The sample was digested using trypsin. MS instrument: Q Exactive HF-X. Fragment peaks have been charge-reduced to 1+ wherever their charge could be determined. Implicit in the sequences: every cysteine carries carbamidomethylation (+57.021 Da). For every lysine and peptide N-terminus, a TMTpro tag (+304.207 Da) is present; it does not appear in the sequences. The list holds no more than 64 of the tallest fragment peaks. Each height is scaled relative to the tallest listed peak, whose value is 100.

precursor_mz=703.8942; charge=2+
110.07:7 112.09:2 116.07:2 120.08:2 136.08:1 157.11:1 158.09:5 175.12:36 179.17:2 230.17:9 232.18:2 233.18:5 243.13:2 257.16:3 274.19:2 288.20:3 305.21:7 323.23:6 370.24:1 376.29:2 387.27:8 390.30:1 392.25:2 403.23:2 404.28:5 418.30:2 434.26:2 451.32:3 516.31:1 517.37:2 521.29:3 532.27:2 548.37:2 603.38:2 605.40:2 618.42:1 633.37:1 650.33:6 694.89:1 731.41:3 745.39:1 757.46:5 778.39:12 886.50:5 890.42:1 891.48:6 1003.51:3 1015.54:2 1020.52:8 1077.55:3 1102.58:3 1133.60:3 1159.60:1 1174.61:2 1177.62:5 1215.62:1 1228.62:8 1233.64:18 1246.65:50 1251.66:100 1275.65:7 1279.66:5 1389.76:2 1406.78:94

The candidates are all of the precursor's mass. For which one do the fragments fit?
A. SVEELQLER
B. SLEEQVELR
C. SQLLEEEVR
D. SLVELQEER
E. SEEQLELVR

E, i.e. SEEQLELVR. b and y ion matches: 3 for A, 6 for B, 8 for C, 3 for D and 14 for E.

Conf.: 99%
Fragment ions: 112.09: immonium R-NH3 | 157.11: y_1-H2O | 158.09: y_1-NH3 | 175.12: y_1 | 257.16: y_2-NH3 | 274.19: y_2 | 305.21: cleaved tag | 370.24: y_3-NH3 | 387.27: y_3 | 392.25: b_1 | 516.31: y_4 | 521.29: b_2 | 650.33: b_3 | 694.89: prec-H2O^2+ | 757.46: y_6 | 778.39: b_4 | 886.50: y_7 | 891.48: b_5 | 1015.54: y_8 | 1020.52: b_6 | 1133.60: b_7 | 1406.78: prec